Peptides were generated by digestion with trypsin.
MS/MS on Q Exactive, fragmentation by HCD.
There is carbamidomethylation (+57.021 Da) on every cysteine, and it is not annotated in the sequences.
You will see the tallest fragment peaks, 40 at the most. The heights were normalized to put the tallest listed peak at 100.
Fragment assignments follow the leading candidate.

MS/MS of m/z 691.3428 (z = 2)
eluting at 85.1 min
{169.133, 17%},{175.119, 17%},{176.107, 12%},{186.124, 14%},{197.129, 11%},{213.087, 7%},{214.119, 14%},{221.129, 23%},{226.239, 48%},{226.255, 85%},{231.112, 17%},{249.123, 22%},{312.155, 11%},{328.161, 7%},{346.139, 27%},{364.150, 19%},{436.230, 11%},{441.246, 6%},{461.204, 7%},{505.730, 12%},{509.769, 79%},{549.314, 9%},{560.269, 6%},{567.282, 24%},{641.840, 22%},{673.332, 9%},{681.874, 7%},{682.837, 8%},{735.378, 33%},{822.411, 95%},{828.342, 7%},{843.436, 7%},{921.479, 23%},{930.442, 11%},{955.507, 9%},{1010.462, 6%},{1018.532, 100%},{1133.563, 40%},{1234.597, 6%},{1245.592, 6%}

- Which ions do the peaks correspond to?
  175.119 -> y1; 436.230 -> y3; 549.314 -> y4; 735.378 -> y6; 822.411 -> y7; 921.479 -> y8; 1018.532 -> y9; 509.769 -> y9^2+; 1133.563 -> y10; 567.282 -> y10^2+; 1234.597 -> y11; 249.123 -> b2; 364.150 -> b3; 461.204 -> b4; 560.269 -> b5; 231.112 -> b2-18; 346.139 -> b3-18; 221.129 -> a2; 169.133 -> internal-PV-28; 197.129 -> internal-PV; 213.087 -> internal-DP; 312.155 -> internal-DPV

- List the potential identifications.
  #1 FTDPVSGELFNR: 99%

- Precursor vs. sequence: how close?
  theoretical_mz=691.3410; error=+2.7 ppm.

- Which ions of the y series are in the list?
  y1, y3, y4, y6, y7, y8, y9, y10 and y11.